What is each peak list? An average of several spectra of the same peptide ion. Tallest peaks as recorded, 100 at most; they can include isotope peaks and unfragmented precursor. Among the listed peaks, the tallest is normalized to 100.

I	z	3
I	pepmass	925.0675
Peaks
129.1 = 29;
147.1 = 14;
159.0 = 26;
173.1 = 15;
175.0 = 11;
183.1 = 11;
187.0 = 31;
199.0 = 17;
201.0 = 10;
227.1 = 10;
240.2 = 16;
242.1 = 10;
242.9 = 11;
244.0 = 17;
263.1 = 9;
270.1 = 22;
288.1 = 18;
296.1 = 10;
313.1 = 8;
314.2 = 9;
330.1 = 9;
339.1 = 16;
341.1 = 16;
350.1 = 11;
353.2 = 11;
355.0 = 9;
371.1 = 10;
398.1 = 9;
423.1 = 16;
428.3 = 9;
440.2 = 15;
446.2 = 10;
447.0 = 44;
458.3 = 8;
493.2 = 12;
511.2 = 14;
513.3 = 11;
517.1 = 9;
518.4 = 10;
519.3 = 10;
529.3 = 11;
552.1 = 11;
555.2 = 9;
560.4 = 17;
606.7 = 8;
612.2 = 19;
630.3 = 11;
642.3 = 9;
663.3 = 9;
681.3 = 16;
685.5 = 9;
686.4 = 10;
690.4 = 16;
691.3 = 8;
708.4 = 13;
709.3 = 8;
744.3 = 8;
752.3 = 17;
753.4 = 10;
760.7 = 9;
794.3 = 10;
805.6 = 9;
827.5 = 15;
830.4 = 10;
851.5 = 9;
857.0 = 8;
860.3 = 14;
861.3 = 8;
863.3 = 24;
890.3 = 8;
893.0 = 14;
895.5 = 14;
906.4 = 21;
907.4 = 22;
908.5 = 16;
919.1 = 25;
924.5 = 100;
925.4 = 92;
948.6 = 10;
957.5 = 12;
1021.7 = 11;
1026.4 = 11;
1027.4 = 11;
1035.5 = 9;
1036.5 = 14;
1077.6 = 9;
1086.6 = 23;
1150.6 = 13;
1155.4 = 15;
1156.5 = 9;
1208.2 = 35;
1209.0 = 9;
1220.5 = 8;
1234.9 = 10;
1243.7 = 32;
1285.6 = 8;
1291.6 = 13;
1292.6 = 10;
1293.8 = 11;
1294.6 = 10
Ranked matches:
* DATANEEEEKEEDKEMTLEEFEK: 99%
Formula: C114H177N27O51S | Bond coverage: 15 of 22 | Residues whose order the peaks leave open: D1-A2, N5-E6, K10-D13, F21-E22
What each peak is: 129.1 y1-H2O, 147.1 y1, 159.0 a2, 187.0 b2, 270.1 b3-H2O, 288.1 b3, 341.1 b4-H2O or y5^2+, 423.1 y3, 552.1 y4, 642.3 y10^2+, 663.3 y5-H2O, 681.3 y5, 794.3 y6, 860.3 b8, 861.3 b8 iso1, 863.3 y21^3+, 893.0 y14^2+, 895.5 y7, 919.1 parent-H2O^3+, 957.5 y15^2+, 1026.4 y8, 1086.6 y17^2+, 1155.4 y9, 1156.5 y9 iso1, 1208.2 y19^2+, 1243.7 y20^2+

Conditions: Sample origin: Zea mays. Fragmentation type: HCD. Low-resolution MS/MS; allow 0.5 m/z on fragment masses.